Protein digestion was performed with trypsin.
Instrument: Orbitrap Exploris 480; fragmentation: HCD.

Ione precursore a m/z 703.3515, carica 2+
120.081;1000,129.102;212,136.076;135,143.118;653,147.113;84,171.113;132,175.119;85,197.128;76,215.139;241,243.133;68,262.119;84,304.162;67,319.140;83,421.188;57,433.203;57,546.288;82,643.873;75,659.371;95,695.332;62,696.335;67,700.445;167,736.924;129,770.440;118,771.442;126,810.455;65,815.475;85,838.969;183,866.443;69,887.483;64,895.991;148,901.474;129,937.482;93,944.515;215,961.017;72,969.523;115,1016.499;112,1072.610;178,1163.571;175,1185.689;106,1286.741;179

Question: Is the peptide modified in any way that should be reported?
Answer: No.

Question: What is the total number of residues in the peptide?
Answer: Its length is 11 residues.

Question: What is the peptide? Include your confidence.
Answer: EIFDNQLLEER
ID confidence: 99%
Alternatives: none

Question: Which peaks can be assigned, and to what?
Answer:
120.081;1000 Imm-F,129.102;212 none,136.076;135 none,143.118;653 none,147.113;84 none,171.113;132 none,175.119;85 y1,197.128;76 none,215.139;241 a2,243.133;68 b2,262.119;84 none,304.162;67 y2,319.140;83 none,421.188;57 none,433.203;57 y3,546.288;82 y4,643.873;75 none,659.371;95 y5,695.332;62 none,696.335;67 none,700.445;167 none,736.924;129 none,770.440;118 none,771.442;126 none,810.455;65 none,815.475;85 none,838.969;183 none,866.443;69 none,887.483;64 none,895.991;148 none,901.474;129 y7,937.482;93 none,944.515;215 none,961.017;72 none,969.523;115 none,1016.499;112 y8,1072.610;178 none,1163.571;175 y9,1185.689;106 none,1286.741;179 none
Another precursor seems to contribute: GIFNGFSVTLKEDGVRGLAK, charge 3, m/z 703.39; its peaks: 147.113 y1; 171.113 b2; 700.445 y7; 815.475 y8; 944.515 y9; 1072.610 y10; 1185.689 y11; 1286.741 y12